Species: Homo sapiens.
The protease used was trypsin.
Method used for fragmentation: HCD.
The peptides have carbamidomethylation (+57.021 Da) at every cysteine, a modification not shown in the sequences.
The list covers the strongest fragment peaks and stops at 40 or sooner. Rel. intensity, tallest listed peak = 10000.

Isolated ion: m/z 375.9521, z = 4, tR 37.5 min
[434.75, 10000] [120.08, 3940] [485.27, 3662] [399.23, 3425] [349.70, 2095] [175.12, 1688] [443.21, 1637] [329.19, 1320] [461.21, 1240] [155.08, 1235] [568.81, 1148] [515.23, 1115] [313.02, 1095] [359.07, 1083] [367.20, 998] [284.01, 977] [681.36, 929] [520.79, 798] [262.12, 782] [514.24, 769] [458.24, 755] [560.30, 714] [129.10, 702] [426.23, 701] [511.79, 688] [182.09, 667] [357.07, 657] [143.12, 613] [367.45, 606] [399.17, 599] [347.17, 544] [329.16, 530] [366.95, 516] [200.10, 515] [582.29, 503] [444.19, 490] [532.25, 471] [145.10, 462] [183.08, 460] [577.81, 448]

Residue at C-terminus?
Arginine, i.e. R.

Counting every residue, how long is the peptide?
13 amino acid residues.

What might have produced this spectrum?
- QAFNATAVVRHMR 0.99

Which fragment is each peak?
mz,ion
120.08,imm. F
175.12,y1
182.09,b2-H2O
183.08,b2-NH3
200.10,b2
262.12,int. FN
329.16,b3-H2O
347.17,b3
349.70,y5++
399.23,y6++
426.23,y7-NH3++
434.75,y7++
443.21,b4-H2O
444.19,b4-NH3
461.21,b4
485.27,y8++
511.79,y9-H2O++
514.24,b5-H2O
515.23,b5-NH3
520.79,y9++
532.25,b5
568.81,y10-H2O++
577.81,y10++
582.29,y4-NH3
681.36,y5-NH3

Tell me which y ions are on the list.
y1, y5, y6, y7, y8, y9 and y10.